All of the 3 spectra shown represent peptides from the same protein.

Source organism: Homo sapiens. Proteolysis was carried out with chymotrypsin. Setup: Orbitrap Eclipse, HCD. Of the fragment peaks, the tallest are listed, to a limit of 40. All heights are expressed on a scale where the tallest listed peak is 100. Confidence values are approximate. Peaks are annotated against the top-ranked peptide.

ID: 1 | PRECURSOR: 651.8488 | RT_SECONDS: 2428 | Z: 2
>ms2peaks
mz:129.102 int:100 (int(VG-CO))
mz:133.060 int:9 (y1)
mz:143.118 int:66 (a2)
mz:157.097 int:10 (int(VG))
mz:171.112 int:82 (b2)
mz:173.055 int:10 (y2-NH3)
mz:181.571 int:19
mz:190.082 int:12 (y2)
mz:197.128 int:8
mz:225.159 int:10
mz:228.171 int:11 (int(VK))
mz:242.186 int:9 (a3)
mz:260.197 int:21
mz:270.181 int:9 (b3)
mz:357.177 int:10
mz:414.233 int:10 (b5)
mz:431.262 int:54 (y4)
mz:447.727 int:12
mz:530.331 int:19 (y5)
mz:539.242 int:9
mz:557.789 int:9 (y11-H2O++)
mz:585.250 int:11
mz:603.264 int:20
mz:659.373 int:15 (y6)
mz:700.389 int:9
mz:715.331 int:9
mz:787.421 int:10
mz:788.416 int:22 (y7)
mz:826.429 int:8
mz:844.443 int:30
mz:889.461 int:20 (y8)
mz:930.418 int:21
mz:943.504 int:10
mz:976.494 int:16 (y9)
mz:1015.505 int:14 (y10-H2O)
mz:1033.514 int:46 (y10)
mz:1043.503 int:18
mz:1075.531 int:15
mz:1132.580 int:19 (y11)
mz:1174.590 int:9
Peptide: AVVGSTEEVKIGN
Estimated probability: 0.99

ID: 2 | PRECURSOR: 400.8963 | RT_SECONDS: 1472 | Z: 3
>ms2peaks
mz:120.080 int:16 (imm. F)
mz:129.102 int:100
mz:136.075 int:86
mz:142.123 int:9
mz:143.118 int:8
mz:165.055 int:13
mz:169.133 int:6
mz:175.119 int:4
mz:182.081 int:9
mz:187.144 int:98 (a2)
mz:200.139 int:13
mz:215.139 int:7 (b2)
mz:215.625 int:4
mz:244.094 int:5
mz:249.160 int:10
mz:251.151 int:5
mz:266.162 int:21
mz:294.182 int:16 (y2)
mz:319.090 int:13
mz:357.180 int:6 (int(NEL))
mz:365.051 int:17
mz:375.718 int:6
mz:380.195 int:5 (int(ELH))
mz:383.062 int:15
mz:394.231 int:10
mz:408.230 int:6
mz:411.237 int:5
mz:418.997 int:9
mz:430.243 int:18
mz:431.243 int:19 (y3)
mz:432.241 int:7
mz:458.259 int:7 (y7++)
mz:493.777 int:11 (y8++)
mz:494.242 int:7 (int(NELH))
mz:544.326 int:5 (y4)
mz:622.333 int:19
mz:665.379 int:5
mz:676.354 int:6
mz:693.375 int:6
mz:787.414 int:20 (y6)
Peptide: TIAKNELHKF
Estimated probability: 0.99

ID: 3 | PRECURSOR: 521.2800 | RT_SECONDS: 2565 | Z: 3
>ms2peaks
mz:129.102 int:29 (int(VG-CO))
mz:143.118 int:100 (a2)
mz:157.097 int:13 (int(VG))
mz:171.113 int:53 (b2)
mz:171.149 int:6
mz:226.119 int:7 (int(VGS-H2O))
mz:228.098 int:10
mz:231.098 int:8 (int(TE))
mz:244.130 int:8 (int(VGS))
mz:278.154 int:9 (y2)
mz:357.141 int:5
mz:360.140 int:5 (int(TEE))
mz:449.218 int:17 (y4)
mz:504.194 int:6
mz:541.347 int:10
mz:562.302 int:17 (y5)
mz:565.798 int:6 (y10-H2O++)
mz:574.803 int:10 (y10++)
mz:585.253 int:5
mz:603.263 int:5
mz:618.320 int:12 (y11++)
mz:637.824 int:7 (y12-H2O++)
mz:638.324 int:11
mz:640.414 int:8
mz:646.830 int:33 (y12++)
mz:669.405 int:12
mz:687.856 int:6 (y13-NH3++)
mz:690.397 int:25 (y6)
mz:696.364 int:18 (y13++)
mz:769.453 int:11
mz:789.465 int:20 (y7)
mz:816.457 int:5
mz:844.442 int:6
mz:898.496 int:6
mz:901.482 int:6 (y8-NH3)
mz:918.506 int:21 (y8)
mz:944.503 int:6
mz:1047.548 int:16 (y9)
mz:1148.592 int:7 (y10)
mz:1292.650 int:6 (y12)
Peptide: AVVGSTEEVKIGNKM
Estimated probability: 0.99

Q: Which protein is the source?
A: Septin-11 (SEPTIN11, Q9NVA2).

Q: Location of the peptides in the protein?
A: TIAKNELHKF (187-196), AVVGSTEEVKIGN (235-247), AVVGSTEEVKIGNKM (235-249).

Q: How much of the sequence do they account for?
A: Of 429 residues, they cover 25 (6%).